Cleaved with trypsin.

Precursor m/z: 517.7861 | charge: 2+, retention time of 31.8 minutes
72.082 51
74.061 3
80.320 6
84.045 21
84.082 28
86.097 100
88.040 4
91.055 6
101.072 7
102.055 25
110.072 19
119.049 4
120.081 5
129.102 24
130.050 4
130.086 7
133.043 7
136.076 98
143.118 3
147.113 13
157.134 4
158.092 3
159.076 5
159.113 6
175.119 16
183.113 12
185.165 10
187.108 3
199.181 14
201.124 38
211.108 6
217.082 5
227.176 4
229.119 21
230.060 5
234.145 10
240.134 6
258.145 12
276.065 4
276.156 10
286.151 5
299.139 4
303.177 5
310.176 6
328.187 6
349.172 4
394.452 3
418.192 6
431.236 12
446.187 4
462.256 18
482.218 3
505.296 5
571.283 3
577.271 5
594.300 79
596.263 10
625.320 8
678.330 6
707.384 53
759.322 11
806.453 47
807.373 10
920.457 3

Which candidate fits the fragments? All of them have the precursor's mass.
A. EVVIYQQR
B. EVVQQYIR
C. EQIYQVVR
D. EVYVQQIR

A
Ion types: b and y; matched: 8 for A, 5 for B, 1 for C and 3 for D.

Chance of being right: 0.99
What each peak is:
72.08 → V immonium
84.05 → E-H2O immonium
86.10 → L/I immonium
101.07 → Q immonium
102.06 → a1
136.08 → Y immonium
158.09 → y1-NH3
175.12 → y1
201.12 → a2
211.11 → b2-H2O
229.12 → b2
286.15 → y2-NH3
303.18 → y2
310.18 → b3-H2O
328.19 → b3
431.24 → y3
577.27 → y4-NH3
594.30 → y4
707.38 → y5
806.45 → y6